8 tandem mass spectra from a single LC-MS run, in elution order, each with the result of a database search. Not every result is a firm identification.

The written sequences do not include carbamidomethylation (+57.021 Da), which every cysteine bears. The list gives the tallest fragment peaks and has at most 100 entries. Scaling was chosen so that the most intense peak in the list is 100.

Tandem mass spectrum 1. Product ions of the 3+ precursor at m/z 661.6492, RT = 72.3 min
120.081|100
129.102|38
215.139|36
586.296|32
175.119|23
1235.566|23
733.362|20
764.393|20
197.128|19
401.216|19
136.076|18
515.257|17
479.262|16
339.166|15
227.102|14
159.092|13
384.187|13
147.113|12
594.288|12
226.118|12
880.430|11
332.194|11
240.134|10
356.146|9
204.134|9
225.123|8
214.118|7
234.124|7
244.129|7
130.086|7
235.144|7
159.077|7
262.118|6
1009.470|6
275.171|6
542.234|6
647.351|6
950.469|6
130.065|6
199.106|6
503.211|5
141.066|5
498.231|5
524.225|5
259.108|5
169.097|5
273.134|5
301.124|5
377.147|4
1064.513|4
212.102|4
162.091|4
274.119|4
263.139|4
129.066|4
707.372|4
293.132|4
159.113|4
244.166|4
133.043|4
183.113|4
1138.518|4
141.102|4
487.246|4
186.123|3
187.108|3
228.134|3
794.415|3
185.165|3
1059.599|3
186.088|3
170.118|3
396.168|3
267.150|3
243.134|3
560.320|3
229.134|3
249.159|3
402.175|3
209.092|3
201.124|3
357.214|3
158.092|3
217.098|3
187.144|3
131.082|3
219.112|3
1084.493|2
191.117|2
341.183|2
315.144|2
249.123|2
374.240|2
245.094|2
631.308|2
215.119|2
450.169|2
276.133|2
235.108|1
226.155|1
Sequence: ELNFDKPEEFFANPER as its M+1 isotope, secure
Modifications: none
Chemical formula: C90H128N22O29
Species: Treponema denticola
Labelled peaks:
120.081: F immonium
215.139: a2
586.296: y5
175.119: y1
1235.566: y10
733.362: y6
401.216: y3
515.257: y4
339.166: b3-H2O
227.102: int(PE)
384.187: y3-NH3
880.430: y7
356.146: int(PEE)
225.123: b2-H2O
234.124: int(NF-CO)
244.129: int(DK)
262.118: int(NF)
1009.470: y8
199.106: int(PE-CO)
503.211: int(PEEF)
498.231: y4-NH3
377.147: int(NFD)
212.102: int(NP)
1138.518: y9
228.134: int(LN)
186.088: int(AN)
243.134: b2
209.092: int(PE-H2O)
158.092: y1-NH3
219.112: int(FA)
1084.493: b9-H2O
191.117: int(FA-CO)
341.183: int(DKP)
249.123: y4-H2O^2+
226.155: int(KP)

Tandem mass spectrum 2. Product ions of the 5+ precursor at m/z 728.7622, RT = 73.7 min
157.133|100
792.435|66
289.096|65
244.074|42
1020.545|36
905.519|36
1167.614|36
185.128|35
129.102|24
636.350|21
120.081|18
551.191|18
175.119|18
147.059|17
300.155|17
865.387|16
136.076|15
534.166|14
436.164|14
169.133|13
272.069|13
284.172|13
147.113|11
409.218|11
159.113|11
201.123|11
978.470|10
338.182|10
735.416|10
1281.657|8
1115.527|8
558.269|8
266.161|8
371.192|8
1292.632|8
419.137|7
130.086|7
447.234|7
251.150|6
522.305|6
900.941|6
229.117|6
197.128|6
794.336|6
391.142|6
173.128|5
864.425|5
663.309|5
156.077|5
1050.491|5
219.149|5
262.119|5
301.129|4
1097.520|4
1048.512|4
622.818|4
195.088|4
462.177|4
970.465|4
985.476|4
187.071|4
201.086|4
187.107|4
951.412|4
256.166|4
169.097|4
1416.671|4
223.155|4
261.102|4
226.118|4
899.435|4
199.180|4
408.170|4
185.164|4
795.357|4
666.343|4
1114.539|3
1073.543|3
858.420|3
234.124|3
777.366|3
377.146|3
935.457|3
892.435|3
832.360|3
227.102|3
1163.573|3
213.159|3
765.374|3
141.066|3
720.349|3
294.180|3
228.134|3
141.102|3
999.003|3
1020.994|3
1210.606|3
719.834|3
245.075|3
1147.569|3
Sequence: AIADLAEEGHQVIVSHGN[Deamidated]GPQVGMIHLAMSEYHK, favoured; or AIADLAEEGHQVIVSHGNGPQVGMIHLAMSEYHK as its M+1 isotope, outside chance
The 1 Da shift has two readings: isotope or deamidation.
Species: Treponema denticola
Labelled peaks for the leading candidate:
157.133: a2
185.128: b2
129.102: y1-H2O
300.155: int(IAD)
865.387: y7
136.076: Y immonium
284.172: y2
147.113: y1
978.470: y8
1115.527: y9
558.269: y9^2+
266.161: y2-H2O
371.192: b4
130.086: y1-NH3
447.234: y3
663.309: y5
1097.520: y20^2+
256.166: b3
1416.671: y12
899.435: y16^2+
666.343: b7-H2O
1210.606: y10-H2O

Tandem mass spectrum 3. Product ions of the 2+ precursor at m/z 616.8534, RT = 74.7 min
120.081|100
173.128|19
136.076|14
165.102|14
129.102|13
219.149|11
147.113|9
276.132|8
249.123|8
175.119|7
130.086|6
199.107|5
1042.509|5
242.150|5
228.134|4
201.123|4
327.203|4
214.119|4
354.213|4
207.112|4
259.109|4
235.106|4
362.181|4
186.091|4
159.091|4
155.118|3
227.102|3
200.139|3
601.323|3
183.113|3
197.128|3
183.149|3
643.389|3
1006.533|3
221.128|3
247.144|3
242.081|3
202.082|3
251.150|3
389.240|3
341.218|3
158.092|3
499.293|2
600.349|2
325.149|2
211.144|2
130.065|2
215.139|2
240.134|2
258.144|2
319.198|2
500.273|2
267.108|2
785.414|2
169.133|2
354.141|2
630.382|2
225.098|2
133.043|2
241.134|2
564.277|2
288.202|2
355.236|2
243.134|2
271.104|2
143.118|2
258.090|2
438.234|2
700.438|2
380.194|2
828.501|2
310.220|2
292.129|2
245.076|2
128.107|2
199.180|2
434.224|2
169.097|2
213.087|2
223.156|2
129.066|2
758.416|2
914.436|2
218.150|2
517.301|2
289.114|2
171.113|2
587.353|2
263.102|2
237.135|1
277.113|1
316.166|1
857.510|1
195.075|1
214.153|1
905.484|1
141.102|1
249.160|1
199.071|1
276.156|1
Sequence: FQVNLLQIEK as its M+1 isotope, probable
Modifications: none
Chemical formula: C57H94N14O16
Species: Treponema denticola
Labelled peaks:
120.081: F immonium
129.102: y1-H2O
147.113: y1
276.132: b2
130.086: y1-NH3
327.203: int(VNL)
259.109: b2-NH3
389.240: y3
341.218: int(NLL)
499.293: y4-H2O
258.144: y2-H2O
500.273: y4-NH3
630.382: y5
355.236: int(LLQ)
517.301: y4
857.510: y7
276.156: y2

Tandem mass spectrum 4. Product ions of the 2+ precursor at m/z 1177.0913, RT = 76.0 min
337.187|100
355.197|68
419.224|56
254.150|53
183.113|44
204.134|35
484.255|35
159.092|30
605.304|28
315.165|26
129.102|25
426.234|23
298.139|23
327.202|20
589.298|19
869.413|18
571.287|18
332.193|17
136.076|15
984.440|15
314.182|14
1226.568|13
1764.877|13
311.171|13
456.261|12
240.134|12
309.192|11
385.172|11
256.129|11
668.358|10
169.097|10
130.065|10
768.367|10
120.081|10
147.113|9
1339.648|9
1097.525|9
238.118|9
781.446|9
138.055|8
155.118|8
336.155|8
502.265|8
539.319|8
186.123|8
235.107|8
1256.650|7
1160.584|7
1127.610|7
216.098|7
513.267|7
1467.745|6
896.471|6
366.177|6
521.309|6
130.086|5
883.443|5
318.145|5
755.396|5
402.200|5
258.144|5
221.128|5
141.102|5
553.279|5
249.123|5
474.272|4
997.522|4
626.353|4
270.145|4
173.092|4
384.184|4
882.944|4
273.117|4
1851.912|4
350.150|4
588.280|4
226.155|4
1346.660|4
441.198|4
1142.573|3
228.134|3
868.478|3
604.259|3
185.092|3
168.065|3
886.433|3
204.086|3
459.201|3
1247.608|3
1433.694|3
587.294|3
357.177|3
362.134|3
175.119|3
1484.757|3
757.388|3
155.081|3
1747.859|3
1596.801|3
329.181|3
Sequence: [Delta:H(2)C(2)]-VGATFSPAEKIEIDTYWSQGK, probable
Modifications: an acetaldehyde adduct on the N-terminus
Species: Treponema denticola
Labelled peaks:
337.187: b4-H2O
355.197: b4
419.224: y4
254.150: b3
183.113: b2
204.134: y2
484.255: b5-H2O
159.092: W immonium
605.304: y5
315.165: y3-NH3
129.102: y1-H2O
426.234: int(PAEK)
298.139: int(PAE)
327.202: a4
589.298: b6
869.413: y7
571.287: b6-H2O
332.193: y3
136.076: Y immonium
984.440: y8
314.182: y3-H2O
1226.568: y10
1764.877: y15
311.171: int(AEK-H2O)
240.134: int(EK-H2O)
385.172: int(SPAE)
256.129: int(SPA)
668.358: int(PAEKIE)
169.097: int(PA)
768.367: y6
120.081: F immonium
147.113: y1
1339.648: y11
1097.525: y9
238.118: int(SPA-H2O)
155.118: a2
336.155: int(TFS)
502.265: b5
539.319: int(PAEKI)
186.123: y2-H2O
235.107: int(FS)
1256.650: b12
1127.610: b11
216.098: int(SQ)
1467.745: y12
130.086: y1-NH3
883.443: y15^2+ isotope
318.145: int(TFS-H2O)
402.200: y4-NH3
258.144: int(EK)
221.128: int(TF-CO)
141.102: int(PA-CO)
249.123: int(TF)
474.272: a5
173.092: int(AT)
882.944: y15^2+
273.117: int(SQG)
1851.912: y16
350.150: int(YW)
588.280: y5-NH3
226.155: a3
185.092: int(SP)
886.433: b9
459.201: int(WSQG)
587.294: y5-H2O
1484.757: b14
757.388: b8
155.081: int(AT-H2O)
1747.859: y15-NH3
1596.801: y13
329.181: int(AEK)

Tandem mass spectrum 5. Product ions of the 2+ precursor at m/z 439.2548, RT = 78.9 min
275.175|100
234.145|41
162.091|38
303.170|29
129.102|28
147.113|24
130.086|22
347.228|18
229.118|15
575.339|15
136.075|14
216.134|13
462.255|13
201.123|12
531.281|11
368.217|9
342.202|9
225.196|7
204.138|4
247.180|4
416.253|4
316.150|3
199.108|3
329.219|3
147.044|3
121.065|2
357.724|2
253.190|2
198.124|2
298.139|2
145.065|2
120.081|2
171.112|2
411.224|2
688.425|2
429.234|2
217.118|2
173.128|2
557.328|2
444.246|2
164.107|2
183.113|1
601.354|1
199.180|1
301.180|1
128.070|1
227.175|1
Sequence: [Delta:H(2)C(2)]-YLLDLSK, probable
Modifications: an acetaldehyde adduct on the N-terminus
Species: Treponema denticola
Labelled peaks:
275.175: a2
234.145: y2
162.091: a1
303.170: b2
129.102: y1-H2O
147.113: y1
130.086: y1-NH3
347.228: y3
229.118: int(LD)
575.339: y5
136.075: Y immonium
216.134: y2-H2O
462.255: y4
201.123: int(LS)
531.281: b4
342.202: int(LLD)
416.253: b3
316.150: int(DLS)
329.219: y3-H2O
298.139: int(DLS-H2O)
688.425: y6
429.234: int(LDLS)
217.118: y2-NH3
173.128: int(LS-CO)
557.328: y5-H2O
444.246: y4-H2O
183.113: int(LS-H2O)
199.180: int(LL-CO)
227.175: int(LL)

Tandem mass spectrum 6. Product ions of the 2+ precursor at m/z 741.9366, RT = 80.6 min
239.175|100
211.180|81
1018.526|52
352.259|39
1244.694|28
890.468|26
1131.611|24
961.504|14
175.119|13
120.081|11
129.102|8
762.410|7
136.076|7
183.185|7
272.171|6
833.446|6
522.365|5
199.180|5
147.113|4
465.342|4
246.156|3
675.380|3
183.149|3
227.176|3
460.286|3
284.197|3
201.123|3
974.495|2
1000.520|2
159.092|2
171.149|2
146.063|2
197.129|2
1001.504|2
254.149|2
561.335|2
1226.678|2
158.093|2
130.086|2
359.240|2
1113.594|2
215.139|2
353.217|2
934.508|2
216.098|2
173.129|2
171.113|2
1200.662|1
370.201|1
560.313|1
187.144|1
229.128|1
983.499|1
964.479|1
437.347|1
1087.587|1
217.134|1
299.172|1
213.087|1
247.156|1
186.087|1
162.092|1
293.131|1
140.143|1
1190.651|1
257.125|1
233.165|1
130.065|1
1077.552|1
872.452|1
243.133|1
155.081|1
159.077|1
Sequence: [Delta:H(2)C(2)]-IVLLGAGASNTTIAR, probable
Modifications: an acetaldehyde adduct on the N-terminus
Species: Treponema denticola
Labelled peaks:
239.175: b2
211.180: a2
1018.526: y11
352.259: b3
1244.694: y13
890.468: y9
1131.611: y12
961.504: y10
175.119: y1
762.410: y7
833.446: y8
522.365: b5
199.180: int(LL-CO)
465.342: b4
246.156: y2
675.380: y6
227.176: int(LL)
460.286: y4
284.197: int(LLG)
1000.520: y11-H2O
197.129: int(TI-H2O)
1001.504: y11-NH3
561.335: y5
1226.678: y13-H2O
158.093: y1-NH3
359.240: y3
1113.594: y12-H2O
215.139: int(TI)
216.098: int(NT)
171.113: int(LG)
187.144: int(TI-CO)
229.128: y2-NH3
437.347: a4
299.172: int(LGAG)
186.087: int(GAG)
257.125: int(GAGA)
872.452: y9-H2O
159.077: int(AS)

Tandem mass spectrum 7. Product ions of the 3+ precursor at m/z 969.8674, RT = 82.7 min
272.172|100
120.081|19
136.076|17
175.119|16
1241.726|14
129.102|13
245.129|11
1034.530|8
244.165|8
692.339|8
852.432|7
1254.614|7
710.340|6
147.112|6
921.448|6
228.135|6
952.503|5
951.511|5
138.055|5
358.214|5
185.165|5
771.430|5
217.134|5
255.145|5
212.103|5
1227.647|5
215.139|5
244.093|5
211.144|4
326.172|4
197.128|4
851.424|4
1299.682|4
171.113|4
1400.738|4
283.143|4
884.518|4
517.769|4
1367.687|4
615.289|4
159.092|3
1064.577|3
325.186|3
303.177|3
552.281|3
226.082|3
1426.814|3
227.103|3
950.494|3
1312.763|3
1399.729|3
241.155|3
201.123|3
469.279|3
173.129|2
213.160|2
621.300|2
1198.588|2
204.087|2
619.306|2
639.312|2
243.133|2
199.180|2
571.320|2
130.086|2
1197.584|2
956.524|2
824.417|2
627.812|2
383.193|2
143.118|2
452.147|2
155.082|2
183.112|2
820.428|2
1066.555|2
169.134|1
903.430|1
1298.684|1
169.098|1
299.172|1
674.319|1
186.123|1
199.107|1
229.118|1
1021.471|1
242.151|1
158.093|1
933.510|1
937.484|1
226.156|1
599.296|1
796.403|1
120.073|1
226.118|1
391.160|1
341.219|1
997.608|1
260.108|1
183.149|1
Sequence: EITAHSAPNLYGLLNAPFILSIIADPR as its M+1 isotope, secure
Modifications: none
Chemical formula: C134H212N34O38
Species: Treponema denticola
Labelled peaks:
272.172: y2
120.081: F immonium
136.076: Y immonium
175.119: y1
1241.726: y11
245.129: int(PF)
1034.530: b10
692.339: b7-H2O
1254.614: b12
710.340: b7
921.448: b9
228.135: int(NL)
358.214: int(PFI)
771.430: y7
217.134: int(PF-CO)
255.145: y2-NH3
212.103: int(PN)
215.139: a2
326.172: b3-H2O
171.113: int(GL)
283.143: int(APN)
884.518: y8
517.769: b10^2+
1367.687: b13
325.186: int(PNL)
552.281: b5
1426.814: y13
1312.763: y12
201.123: int(LS)
173.129: int(LS-CO)
621.300: b6-H2O
1198.588: b11 isotope
619.306: b12-NH3^2+
639.312: b6
243.133: b2
571.320: y5
1197.584: b11
824.417: b16-H2O^2+
627.812: b12^2+
143.118: int(GL-CO)
183.112: int(LS-H2O)
903.430: b9-H2O
169.098: int(AP)
299.172: int(LNA)
158.093: y1-NH3
599.296: b11^2+
341.219: int(LLN)
997.608: y9

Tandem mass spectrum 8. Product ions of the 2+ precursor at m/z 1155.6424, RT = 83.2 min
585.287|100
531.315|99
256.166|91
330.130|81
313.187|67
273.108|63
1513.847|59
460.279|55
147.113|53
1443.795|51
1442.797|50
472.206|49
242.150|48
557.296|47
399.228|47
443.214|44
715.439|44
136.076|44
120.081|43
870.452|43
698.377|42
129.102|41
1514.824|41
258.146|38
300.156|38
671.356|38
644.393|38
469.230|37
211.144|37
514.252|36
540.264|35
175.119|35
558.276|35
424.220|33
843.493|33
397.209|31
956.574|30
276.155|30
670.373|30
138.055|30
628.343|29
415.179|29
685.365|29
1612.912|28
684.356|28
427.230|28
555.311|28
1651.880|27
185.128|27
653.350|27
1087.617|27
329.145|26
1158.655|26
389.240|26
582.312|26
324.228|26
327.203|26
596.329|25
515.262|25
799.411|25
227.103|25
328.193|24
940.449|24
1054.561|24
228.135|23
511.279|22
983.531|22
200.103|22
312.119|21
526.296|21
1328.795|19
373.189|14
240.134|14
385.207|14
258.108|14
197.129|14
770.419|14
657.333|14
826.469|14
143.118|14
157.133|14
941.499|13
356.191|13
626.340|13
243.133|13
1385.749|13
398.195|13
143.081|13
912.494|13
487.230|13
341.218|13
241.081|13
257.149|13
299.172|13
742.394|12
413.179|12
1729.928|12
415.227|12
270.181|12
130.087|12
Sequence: AAIEE[Methyl]GIVAGGGLAMIQAIAALEK, uncertain; or AAIE[Methyl]EGIVAGGGLAMIQAIAALEK, outside chance
Localization is not certain.
Labelled peaks for the leading candidate:
585.287: b6
531.315: y5
256.166: b3
330.130: int(EE[Methyl]G)
313.187: int(IQA)
1513.847: y16
460.279: y4
147.113: y1
1443.795: y15 isotope
1442.797: y15
242.150: int(GLA)
557.296: a6
443.214: int(IEE[Methyl]G)
715.439: y7
698.377: b7
129.102: y1-H2O
258.146: y2-H2O
644.393: y6
843.493: y8
956.574: y9
276.155: y2
670.373: a7
1612.912: y17
1087.617: y10
1158.655: y11
389.240: y3
327.203: int(AIAA)
228.135: int(VAG)
312.119: int(EE[Methyl]G-H2O)
373.189: int(MIQ)
385.207: b4
826.469: y8-NH3
143.081: b2
341.218: int(GIVA)
299.172: int(GGLA)
270.181: int(GIV)
130.087: y1-NH3

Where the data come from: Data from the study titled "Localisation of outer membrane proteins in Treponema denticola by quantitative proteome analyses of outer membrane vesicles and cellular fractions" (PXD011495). This one is from Treponema denticola ATCC 35405. The sample: strain: ATCC 35405. The proteins were cleaved with trypsin. Instrument of acquisition: Q Exactive.